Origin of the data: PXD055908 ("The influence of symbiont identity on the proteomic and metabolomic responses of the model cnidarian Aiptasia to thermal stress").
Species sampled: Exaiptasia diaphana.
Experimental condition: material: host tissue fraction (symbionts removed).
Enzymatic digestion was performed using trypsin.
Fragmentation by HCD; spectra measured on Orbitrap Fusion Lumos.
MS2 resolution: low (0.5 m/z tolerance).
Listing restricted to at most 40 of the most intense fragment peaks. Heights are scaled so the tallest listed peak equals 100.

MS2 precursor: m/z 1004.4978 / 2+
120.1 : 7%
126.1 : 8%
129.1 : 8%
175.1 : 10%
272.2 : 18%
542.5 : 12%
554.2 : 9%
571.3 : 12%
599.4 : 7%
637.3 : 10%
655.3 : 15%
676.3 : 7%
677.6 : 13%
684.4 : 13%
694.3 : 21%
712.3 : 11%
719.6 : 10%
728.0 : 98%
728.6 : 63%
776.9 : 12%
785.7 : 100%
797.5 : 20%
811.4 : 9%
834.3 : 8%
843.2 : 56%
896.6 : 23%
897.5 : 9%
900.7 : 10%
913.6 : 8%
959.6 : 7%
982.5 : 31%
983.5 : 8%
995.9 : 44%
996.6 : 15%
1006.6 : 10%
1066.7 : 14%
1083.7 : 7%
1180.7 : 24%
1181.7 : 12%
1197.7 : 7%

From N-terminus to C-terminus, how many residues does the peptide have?
18 residues long.

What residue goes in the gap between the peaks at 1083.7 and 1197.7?
Observed 114.0, residue mass 114.0, matched to asparagine (N).

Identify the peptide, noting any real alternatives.
(pyro)-QPDDDTGVNGIVLLC(cam)RPR
P(correct): 99%
Alternative assignments: none in contention

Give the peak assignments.
175.1 is y1+; 272.2 is y2+; 913.6 is y7+; 1083.7 is y9+; 542.5 is y9++; 1197.7 is y10+; 599.4 is y10++; 677.6 is y12++; 728.0 is y13++; 785.7 is y14++; 843.2 is y15++; 900.7 is y16++; 554.2 is b5+; 655.3 is b6+; 712.3 is b7+; 811.4 is b8+; 982.5 is b10+; 571.3 is y4-NH3+; 684.4 is y5-NH3+; 797.5 is y6-NH3+; 896.6 is y7-NH3+; 1066.7 is y9-NH3+; 1180.7 is y10-NH3+; 637.3 is b6-H2O+; 694.3 is b7-H2O+; 995.9 is prec-H2O++; 897.5 is y7-NH3+ 13C; 983.5 is b10+ 13C; 1181.7 is y10-NH3+ 13C